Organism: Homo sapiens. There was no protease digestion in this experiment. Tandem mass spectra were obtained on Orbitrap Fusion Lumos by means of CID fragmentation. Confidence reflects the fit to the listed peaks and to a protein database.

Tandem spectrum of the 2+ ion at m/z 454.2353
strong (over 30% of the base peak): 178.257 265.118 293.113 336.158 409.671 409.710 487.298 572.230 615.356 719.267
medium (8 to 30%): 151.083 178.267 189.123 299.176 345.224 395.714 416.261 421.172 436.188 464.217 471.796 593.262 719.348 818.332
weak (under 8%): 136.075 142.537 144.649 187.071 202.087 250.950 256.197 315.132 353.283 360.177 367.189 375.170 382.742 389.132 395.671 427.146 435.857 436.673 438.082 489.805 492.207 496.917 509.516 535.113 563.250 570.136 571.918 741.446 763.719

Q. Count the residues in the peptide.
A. 8 residues long.

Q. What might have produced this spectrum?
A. YEQAARVA (almost certain, 99%)

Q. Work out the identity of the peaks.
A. 136.08 = imm Y, 189.12 = y2, 265.12 = a2, 293.11 = b2, 345.22 = y3, 360.18 = b6²⁺, 409.71 = b7²⁺, 416.26 = y4, 421.17 = b3, 487.30 = y5, 492.21 = b4, 563.25 = b5, 615.36 = y6, 719.35 = b6
Apparently also in the isolation window: GEQEGAM[Oxidation]VA, charge 2, m/z 454.19; its peaks: 187.07 = b2, 315.13 = b3, 336.16 = y3, 464.22 = y5, 572.23 = b6, 593.26 = y6, 719.27 = b7, 818.33 = b8